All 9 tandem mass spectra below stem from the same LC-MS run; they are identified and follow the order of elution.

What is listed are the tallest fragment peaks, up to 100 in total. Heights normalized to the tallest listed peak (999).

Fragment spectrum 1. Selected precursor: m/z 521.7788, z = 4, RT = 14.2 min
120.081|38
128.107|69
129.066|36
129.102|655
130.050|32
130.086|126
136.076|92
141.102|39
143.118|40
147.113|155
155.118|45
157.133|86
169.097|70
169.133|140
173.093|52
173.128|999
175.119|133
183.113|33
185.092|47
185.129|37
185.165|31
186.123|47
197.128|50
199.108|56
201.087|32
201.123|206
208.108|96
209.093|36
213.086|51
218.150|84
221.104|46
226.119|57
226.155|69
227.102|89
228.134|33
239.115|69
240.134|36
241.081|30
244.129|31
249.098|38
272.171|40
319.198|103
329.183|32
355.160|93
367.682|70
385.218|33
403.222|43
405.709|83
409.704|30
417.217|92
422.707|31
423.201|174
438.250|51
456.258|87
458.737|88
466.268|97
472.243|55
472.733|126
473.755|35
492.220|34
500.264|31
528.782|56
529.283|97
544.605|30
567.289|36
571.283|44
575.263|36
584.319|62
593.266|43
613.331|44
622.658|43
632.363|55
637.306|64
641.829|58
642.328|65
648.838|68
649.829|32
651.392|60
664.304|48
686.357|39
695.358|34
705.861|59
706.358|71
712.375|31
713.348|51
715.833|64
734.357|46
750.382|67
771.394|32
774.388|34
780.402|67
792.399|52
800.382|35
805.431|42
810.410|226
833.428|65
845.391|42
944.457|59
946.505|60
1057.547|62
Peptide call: TVQPVHDREVLPEQHTAK - 0.99
Modifications: none; Theoretical neutral mass: 2083.0811 Da; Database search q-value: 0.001; Source protein: Allergen (AA0117_g257, A0A177DTM5); Residues: 59-76
Ions assigned: y1 147.113, y2 218.150, y3 319.198, y4 456.258, y5 584.319, y7 810.410, y7++ 405.709, y13++ 780.402, b2 201.123, b3 329.183, y1-H2O 129.102, y1-NH3 130.086, y4-H2O 438.250, y5-NH3 567.289, y7-H2O 792.399, y13-H2O++ 771.394, b2-H2O 183.113, b8-NH3++ 458.737, a2 173.128, int(PEQ) 355.160, int(REV) 385.218, int(PEQH) 492.220, int(PEQHT) 593.266, int(PEQHTA) 664.304, int(PVHDRE) 734.357

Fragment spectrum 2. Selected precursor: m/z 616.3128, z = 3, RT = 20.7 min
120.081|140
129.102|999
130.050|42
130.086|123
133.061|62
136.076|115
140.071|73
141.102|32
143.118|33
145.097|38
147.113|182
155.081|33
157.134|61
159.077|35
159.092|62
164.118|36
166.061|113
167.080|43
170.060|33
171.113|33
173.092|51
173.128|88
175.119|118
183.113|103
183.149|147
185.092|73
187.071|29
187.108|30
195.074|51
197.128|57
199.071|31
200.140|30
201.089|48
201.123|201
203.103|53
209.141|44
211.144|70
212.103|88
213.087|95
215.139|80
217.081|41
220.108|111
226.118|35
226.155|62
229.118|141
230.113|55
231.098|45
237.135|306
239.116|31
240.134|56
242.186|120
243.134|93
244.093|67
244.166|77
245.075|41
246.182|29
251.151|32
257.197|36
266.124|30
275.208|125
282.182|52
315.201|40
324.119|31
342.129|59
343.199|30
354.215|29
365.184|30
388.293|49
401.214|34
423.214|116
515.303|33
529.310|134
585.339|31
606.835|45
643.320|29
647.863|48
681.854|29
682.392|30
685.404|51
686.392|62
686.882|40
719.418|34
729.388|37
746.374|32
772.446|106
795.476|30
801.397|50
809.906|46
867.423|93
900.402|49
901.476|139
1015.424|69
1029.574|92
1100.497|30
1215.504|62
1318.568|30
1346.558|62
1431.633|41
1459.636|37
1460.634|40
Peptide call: IDQELREEDEAMLKK - 0.90
Modifications: none; Theoretical neutral mass: 1845.9142 Da; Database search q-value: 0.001; Source protein: Uncharacterized protein (AA0117_g9792, A0A177DLT8); Residues: 99-113
Ions assigned: y1 147.113, y2 275.208, y3 388.293, y6 719.418, y13++ 809.906, y14++ 867.423, b2 229.118, b12 1459.636, y1-H2O 129.102, y1-NH3 130.086, y2-H2O 257.197, y13-NH3++ 801.397, a2 201.123, a12 1431.633, b12 13C 1460.634

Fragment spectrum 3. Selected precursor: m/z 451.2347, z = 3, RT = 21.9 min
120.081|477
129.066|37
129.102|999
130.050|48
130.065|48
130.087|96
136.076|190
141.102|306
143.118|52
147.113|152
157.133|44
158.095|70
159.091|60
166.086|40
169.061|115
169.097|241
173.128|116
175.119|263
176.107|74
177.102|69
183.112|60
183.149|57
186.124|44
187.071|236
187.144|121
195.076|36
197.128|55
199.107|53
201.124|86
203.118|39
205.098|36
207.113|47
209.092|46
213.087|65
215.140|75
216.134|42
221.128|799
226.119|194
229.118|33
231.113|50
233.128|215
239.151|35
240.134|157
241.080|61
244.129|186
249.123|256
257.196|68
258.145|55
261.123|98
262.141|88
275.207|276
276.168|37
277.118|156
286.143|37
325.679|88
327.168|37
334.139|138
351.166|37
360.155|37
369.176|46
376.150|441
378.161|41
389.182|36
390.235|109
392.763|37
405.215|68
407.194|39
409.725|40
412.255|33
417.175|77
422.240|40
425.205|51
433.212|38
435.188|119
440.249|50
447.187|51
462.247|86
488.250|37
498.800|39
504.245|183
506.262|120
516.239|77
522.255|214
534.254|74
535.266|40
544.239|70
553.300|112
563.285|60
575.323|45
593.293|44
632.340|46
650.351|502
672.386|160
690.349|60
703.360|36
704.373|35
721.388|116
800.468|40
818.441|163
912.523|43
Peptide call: TFEGVPAPYDKK - 0.99
Modifications: none; Theoretical neutral mass: 1350.6820 Da; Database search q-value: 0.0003; Source protein: 60S ribosomal protein (AA0117_g7204, A0A177DWA3); Residues: 106-117
Ions assigned: y1 147.113, y2 275.207, y3 390.235, y4 553.300, y5 650.351, y5++ 325.679, y6 721.388, y7 818.441, y7++ 409.725, b2 249.123, b4 435.188, b5 534.254, y1-H2O 129.102, y1-NH3 130.087, y2-H2O 257.196, y5-H2O 632.340, b2-H2O 231.113, b3-H2O 360.155, b4-H2O 417.175, a2 221.128, a4 407.194, a5 506.262, int(FEG) 334.139, int(PYD) 376.150, int(APYD) 447.187, int(PYDK) 504.245, int(PAPYD) 544.239, imm F 120.081, imm Y 136.076

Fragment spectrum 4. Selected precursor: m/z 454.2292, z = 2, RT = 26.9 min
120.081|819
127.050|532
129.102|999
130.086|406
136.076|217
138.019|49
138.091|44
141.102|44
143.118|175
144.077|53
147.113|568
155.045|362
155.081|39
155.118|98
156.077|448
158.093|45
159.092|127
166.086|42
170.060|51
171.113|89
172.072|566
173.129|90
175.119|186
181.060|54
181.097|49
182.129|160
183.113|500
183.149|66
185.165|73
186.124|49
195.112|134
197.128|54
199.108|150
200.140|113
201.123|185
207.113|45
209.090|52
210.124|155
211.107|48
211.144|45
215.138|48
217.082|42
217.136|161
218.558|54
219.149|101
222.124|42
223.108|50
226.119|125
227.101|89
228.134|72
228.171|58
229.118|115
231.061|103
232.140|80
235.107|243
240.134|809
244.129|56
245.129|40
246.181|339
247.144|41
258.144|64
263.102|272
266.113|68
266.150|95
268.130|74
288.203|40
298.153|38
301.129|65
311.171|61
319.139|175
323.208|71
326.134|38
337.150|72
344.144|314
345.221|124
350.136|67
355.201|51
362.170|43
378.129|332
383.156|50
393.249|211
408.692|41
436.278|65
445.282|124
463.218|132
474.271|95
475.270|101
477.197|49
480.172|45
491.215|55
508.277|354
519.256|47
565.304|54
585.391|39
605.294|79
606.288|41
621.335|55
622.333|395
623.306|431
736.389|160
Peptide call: GNLDDFVK - 0.99
Modifications: none; Theoretical neutral mass: 906.4447 Da; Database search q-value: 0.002
Ions assigned: y1 147.113, y2 246.181, y3 393.249, y4 508.277, y5 623.306, y6 736.389, b2 172.072, y1-H2O 129.102, y1-NH3 130.086, y2-H2O 228.171, y5-H2O 605.294, b2-NH3 155.045, b3-NH3 268.130, b4-NH3 383.156, a2 144.077, int(LDD) 344.144, int(DFV) 362.170, int(DDF) 378.129, int(DDFV) 477.197, int(LDDF) 491.215, imm F 120.081

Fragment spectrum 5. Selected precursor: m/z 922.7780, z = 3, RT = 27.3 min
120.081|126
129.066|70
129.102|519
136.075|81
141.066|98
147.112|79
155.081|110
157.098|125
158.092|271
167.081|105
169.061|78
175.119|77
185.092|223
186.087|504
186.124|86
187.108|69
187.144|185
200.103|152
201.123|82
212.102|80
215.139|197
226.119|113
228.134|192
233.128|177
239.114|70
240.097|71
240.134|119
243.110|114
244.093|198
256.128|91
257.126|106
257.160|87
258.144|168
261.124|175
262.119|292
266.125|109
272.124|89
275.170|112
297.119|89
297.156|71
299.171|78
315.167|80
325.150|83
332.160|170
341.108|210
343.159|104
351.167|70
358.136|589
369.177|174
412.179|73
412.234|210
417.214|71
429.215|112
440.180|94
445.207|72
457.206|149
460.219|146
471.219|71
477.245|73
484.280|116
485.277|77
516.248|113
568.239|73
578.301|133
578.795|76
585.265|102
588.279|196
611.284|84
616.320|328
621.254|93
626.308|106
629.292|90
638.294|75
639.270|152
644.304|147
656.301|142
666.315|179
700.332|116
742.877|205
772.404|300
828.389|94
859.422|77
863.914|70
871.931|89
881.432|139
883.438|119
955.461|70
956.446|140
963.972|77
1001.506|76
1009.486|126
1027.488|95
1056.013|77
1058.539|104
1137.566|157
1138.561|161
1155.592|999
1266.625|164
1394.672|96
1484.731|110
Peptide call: NAGDVQAPSPSPYAQQPGTQGVGFHQK - 0.99
Modifications: none; Theoretical neutral mass: 2765.3158 Da; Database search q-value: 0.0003; Source protein: Altered inheritance of mitochondria protein 21 (AA0117_g832, A0A177DWN0); Residues: 208-234
Ions assigned: y1 147.112, y2 275.170, y3 412.234, y5 616.320, y7 772.404, y9 1001.506, y10 1058.539, y11 1155.592, y11++ 578.301, y16++ 871.931, y18++ 963.972, y20++ 1056.013, b2 186.087, b3 243.110, b4 358.136, b5 457.206, b6 585.265, b7 656.301, y1-H2O 129.102, y2-H2O 257.160, y2-NH3 258.144, y8-NH3 883.438, y11-H2O 1137.566, y11-NH3 1138.561, y12-NH3 1266.625, y13-NH3 1394.672, y18-NH3++ 955.461, b2-NH3 169.061, b4-NH3 341.108, b5-NH3 440.180, b6-NH3 568.239, b7-H2O 638.294, b7-NH3 639.270, a2 158.092, int(AG) 129.066, int(PG) 155.081, int(GV) 157.098, int(PS-H2O) 167.081, int(PS) 185.092, int(QA) 200.103, int(QP) 226.119, int(VQ) 228.134, int(PY-CO) 233.128, int(AGD) 244.093, int(APS) 256.128, int(QQ) 257.126, int(PY) 261.124, int(HQ) 266.125, int(GDV) 272.124, int(QAP) 297.156, int(VQA) 299.171, int(PYA) 332.160, int(DVQ) 343.159, int(PSPS) 369.177, int(PSPY) 445.207, int(PYAQ) 460.219, int(PSPYA) 516.248, int(PYAQQ) 588.279, int(PSPSPY) 629.292, int(PSPYAQ) 644.304, imm F 120.081, imm Y 136.075

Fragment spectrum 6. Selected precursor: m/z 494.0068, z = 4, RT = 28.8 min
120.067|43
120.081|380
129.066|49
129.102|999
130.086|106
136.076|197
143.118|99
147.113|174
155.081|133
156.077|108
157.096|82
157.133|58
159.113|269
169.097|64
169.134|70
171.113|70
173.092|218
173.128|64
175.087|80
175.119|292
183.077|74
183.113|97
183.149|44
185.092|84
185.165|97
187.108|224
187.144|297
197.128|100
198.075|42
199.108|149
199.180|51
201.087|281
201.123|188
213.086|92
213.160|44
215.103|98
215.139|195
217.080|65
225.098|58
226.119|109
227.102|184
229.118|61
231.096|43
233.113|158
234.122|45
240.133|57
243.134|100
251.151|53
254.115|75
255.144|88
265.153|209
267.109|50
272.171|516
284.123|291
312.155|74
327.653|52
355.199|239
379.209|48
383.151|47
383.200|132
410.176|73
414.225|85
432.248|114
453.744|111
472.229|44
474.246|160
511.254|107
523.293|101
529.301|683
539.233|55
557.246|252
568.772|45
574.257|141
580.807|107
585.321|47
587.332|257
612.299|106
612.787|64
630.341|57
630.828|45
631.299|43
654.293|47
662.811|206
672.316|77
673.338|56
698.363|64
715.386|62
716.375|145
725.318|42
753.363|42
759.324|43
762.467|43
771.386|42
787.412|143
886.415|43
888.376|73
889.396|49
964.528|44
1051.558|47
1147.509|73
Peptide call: MKYIHSEEELAIPEGVK - 0.90
Modifications: none; Theoretical neutral mass: 1971.9976 Da; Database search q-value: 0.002; Source protein: Ribosomal protein L6 (AA0117_g6418, A0A177DJV1); Residues: 1-17
Ions assigned: y1 147.113, y4 432.248, y5 529.301, y5++ 265.153, b9 1147.509, b9++ 574.257, b13++ 771.386, y1-H2O 129.102, y1-NH3 130.086, imm Y 136.076

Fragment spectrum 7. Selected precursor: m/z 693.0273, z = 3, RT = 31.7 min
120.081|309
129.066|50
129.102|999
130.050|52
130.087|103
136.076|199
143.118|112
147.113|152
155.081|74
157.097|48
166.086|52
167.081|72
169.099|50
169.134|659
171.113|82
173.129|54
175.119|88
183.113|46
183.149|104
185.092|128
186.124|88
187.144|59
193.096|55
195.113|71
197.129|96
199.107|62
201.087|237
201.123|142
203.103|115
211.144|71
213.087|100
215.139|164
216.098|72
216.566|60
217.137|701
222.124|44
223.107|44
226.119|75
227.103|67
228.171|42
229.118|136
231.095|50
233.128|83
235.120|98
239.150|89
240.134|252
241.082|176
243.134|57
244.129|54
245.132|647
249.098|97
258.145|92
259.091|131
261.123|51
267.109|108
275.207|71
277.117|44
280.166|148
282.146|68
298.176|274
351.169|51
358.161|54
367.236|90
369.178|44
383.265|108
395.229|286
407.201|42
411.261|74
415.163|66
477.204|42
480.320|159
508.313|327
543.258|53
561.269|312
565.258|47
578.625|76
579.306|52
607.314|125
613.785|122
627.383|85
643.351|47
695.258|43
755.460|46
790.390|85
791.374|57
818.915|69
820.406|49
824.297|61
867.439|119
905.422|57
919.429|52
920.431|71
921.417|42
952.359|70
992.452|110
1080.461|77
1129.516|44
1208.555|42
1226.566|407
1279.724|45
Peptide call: LMVPPSLIPHSDEEEQKK - 0.99
Modifications: none; Theoretical neutral mass: 2076.0561 Da; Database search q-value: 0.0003
Ions assigned: y1 147.113, y2 275.207, y6 790.390, y7 905.422, y8 992.452, y9 1129.516, y9++ 565.258, y10 1226.566, y10++ 613.785, y14++ 818.915, y15++ 867.439, y15+++ 578.625, b2 245.132, y1-H2O 129.102, y1-NH3 130.087, y4-NH3++ 258.145, y10-H2O 1208.555, a2 217.137, int(PSL-H2O) 280.166, int(PPS) 282.146, int(PSL) 298.176, int(PPSL) 395.229, int(PSLI) 411.261, int(PPSLI) 508.313

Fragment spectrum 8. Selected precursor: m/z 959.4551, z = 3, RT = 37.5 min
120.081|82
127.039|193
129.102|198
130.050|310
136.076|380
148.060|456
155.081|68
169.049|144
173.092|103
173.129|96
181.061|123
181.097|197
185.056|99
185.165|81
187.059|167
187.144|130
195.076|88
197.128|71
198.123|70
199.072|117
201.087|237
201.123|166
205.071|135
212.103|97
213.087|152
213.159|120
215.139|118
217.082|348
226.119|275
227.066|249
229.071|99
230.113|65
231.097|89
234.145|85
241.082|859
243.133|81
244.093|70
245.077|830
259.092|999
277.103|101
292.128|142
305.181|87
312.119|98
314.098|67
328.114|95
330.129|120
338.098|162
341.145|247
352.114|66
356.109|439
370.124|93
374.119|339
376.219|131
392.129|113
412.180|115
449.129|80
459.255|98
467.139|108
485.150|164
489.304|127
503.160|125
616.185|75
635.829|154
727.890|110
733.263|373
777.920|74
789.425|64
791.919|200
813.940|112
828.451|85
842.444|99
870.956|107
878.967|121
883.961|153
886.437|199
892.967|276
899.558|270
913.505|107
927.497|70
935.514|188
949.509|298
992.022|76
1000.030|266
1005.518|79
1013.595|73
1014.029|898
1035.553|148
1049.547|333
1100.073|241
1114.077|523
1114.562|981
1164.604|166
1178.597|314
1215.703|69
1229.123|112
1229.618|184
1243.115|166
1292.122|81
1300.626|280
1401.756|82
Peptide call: ITQSGQRDLDRIAQTTLEAEEEDEE - 0.99
Modifications: none; Theoretical neutral mass: 2875.3319 Da; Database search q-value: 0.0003
Ions assigned: y1 148.060, y2 277.103, y3 392.129, b2 215.139, b8 886.437, b11++ 635.829, b13++ 727.890, b14++ 791.919, b15++ 842.444, b16++ 892.967, b17++ 949.509, b18++ 1014.029, b19++ 1049.547, b20++ 1114.077, b21++ 1178.597, b22++ 1243.115, b23++ 1300.626, y1-H2O 130.050, y2-H2O 259.092, y3-H2O 374.119, y4-H2O 503.160, b2-H2O 197.128, b16-H2O++ 883.961, b18-NH3++ 1005.518, b23-NH3++ 1292.122, a2 187.144, int(EA-CO) 173.092, int(EA) 201.087, int(TQ-H2O) 212.103, int(ED-CO) 217.082, int(ED-H2O) 227.066, int(TQ) 230.113, int(LE) 243.133, int(ED) 245.077, int(EAE-H2O) 312.119, int(EAE) 330.129

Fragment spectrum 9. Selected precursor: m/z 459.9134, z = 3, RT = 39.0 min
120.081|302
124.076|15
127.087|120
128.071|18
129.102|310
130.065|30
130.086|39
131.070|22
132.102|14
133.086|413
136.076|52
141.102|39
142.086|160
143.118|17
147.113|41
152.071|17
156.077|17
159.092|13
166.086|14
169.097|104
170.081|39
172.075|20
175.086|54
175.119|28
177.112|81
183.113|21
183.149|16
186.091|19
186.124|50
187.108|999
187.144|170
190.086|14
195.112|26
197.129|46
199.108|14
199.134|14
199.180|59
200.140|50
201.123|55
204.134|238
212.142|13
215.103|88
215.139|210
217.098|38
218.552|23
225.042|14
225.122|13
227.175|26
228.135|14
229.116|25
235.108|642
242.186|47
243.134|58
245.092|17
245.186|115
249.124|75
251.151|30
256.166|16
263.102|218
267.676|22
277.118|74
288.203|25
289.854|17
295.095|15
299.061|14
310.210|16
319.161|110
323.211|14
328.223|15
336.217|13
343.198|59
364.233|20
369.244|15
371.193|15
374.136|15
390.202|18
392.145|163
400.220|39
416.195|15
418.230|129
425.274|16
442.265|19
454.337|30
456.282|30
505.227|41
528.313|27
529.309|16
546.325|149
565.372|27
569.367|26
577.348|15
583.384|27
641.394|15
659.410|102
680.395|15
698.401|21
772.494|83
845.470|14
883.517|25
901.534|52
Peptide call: DVDFELIKVDGK - 0.99
Modifications: none; Theoretical neutral mass: 1376.7187 Da; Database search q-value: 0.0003
Ions assigned: y1 147.113, y2 204.134, y3 319.161, y4 418.230, y5 546.325, y6 659.410, y7 772.494, y8 901.534, b2 215.103, y1-H2O 129.102, y1-NH3 130.086, y2-H2O 186.124, y4-H2O 400.220, y5-H2O 528.313, y6-H2O 641.394, y8-H2O 883.517, y8-H2O++ 442.265, a2 187.108, int(KVD) 343.198, int(DFE-H2O) 374.136, int(FEL) 390.202, int(DFE) 392.145, int(LIKV) 454.337, int(IKVD) 456.282, int(DFEL) 505.227, imm F 120.081

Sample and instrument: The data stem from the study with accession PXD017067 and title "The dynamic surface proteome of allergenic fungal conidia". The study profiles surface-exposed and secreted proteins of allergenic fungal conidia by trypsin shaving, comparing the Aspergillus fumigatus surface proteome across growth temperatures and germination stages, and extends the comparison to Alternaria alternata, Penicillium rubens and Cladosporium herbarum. The sample: organism: Alternaria alternata; material: resting conidia. The proteins were cleaved with trypsin. The mass spectrometer was Q Exactive.